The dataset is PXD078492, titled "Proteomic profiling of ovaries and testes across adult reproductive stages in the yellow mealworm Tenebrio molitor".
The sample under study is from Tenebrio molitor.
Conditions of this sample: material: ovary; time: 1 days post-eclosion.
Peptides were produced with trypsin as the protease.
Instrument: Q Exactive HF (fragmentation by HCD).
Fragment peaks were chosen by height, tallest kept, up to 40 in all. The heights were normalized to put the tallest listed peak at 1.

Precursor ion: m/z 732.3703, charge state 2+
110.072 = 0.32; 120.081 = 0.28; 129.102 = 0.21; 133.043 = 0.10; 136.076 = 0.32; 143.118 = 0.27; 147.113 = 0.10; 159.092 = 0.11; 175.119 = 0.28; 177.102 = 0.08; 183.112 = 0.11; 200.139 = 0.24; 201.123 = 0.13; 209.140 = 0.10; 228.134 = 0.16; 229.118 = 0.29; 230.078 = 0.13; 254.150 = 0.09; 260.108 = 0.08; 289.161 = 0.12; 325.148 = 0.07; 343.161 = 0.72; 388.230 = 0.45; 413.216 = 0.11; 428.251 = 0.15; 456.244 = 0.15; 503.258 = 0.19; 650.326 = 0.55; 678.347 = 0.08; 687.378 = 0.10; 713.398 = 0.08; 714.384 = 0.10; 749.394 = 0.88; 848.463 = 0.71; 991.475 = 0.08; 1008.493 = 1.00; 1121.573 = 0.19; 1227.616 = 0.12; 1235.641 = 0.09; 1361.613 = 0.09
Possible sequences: {"LDNLC[+57.0215]VVFDVNR": "99%"}
Calculated mass: 1462.7238 Da; Mass error: +1.5 ppm; Share of listed intensity explained: 74%; Backbone bonds with an ion: 10 of 11; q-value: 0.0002; Species: Tenebrio molitor; Order not fixed by the main ion series: L1-D2
Assignments:
m/z 120.081: imm F
m/z 133.043: imm C(cam)
m/z 175.119: y1
m/z 200.139: internal NL-CO
m/z 201.123: a2
m/z 228.134: internal NL
m/z 229.118: b2
m/z 230.078: internal DN
m/z 260.108: internal C[+57.0215]V
m/z 289.161: y2
m/z 325.148: b3-H2O
m/z 343.161: b3
m/z 388.230: y3
m/z 428.251: a4
m/z 456.244: b4
m/z 503.258: y4
m/z 650.326: y5
m/z 749.394: y6
m/z 848.463: y7
m/z 991.475: y8-NH3
m/z 1008.493: y8
m/z 1121.573: y9